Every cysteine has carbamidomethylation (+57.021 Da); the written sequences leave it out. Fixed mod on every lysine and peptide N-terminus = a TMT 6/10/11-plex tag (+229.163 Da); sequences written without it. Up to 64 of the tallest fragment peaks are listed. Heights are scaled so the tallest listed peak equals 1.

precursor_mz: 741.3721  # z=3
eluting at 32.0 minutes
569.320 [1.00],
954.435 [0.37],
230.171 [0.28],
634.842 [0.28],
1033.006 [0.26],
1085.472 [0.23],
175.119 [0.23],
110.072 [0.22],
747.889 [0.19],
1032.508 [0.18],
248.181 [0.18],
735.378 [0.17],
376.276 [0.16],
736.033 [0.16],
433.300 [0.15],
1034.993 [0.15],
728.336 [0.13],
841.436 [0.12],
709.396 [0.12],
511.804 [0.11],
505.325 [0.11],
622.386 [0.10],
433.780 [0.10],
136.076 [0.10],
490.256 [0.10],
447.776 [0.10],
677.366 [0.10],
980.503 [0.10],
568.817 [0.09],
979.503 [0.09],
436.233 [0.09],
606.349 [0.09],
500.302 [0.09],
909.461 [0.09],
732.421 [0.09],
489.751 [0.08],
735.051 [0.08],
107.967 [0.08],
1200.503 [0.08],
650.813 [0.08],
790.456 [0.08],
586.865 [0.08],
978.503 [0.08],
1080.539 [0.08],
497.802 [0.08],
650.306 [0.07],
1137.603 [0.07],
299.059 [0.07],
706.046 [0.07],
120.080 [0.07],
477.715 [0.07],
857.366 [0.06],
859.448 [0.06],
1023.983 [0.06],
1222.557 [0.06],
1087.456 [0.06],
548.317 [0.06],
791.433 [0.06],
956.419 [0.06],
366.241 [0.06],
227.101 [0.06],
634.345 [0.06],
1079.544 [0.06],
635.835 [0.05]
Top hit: KSGYQDMPEYENFR - secure
PTMs: only the fixed ones
Formula: C93[13C]8H150N22[15N]2O30S
Theoretical neutral mass: 2221.0879 Da
Error: +2.9 ppm
Explained intensity: 45%
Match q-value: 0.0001
Protein: Protein transport protein SEC23 (Sec23a, F7F6X6)
Taxon: Rattus norvegicus
Measured neutral mass: 2221.094 Da
Residues whose order the peaks leave open: K1-G3, P8-E9, Y10-E11, N12-F13
Matched peaks: 569.320 (b6^2+) | 954.435 (y7) | 230.171 (intact tag) | 634.842 (b7^2+) | 1085.472 (y8) | 175.119 (y1) | 747.889 (b9^2+) | 735.378 (p-H2O^3+) | 728.336 (y5) | 511.804 (b5^2+) | 136.076 (Y immonium) | 447.776 (b4^2+) | 436.233 (y3) | 1200.503 (y9) | 120.080 (F immonium) | 477.715 (y7^2+) | 366.241 (b3^2+) | 227.101 (int. PE)

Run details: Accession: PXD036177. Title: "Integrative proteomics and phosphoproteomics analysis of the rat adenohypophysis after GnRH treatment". The sample was obtained from Rattus norvegicus. Sample details: material: adenohypophysis; multiplexed conditions: negative control and GnRH (gonadorelin) treated. Enzymatic digestion was performed using trypsin. How were the spectra acquired? On Q Exactive HF, using HCD.